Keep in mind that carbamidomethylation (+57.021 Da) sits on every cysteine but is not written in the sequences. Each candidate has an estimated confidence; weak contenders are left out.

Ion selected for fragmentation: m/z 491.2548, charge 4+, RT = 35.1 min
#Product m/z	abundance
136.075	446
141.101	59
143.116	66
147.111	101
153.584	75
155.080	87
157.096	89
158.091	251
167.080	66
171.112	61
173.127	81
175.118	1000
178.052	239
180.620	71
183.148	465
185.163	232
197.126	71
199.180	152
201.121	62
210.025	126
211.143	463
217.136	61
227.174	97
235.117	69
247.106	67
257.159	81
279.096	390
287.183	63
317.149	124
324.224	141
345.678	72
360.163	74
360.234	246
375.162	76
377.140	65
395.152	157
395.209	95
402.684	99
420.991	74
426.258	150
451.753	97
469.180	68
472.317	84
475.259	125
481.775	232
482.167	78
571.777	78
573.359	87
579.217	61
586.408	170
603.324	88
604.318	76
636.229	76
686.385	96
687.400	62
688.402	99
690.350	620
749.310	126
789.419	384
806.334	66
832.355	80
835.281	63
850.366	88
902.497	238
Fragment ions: 175.118 y1+ +R, 360.234 y3+ +GK, 180.620 y3++, 475.259 y4+ +D, 603.324 y5+ +Q, 690.350 y6+ +S, 345.678 y6++, 789.419 y7+ +V, 395.209 y7++, 902.497 y8+ +I, 451.753 y8++, 171.112 b2+ +LG, 749.310 b7+, 375.162 b7++, 850.366 b8+ +T, 158.091 y1-NH3+, 832.355 b8-H2O+, 143.116 a2+, 324.224 PLI internal, 579.217 PHDND internal
Proposed peptide: LGPHDNDTPLIVSQDGKR
Posterior probability: 0.99
Theoretical neutral mass: 1960.9967 Da; Mass error: -3.3 ppm; Protein: 6-phosphogluconolactonase (NITMOv2_0099, A0A0K2GJN2); Protein positions: 56-73; Order taken from the database: L1-G2, P3-D7, P9-L10, G16-K17

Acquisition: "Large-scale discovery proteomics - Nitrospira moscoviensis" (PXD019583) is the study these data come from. The material is from Nitrospira moscoviensis. The sample: run type: fraction series; strain: M-1; genome: NZ_CP011801.1; material: cells; medium: NOB mineral salts medium with nitrite; setting: membrane bioreactor, steady state; extract: soluble protein fraction, high pH reversed-phase fractionated; fraction: high pH fraction 3. Cleaved with trypsin. Mass spectrometer used: Q Exactive.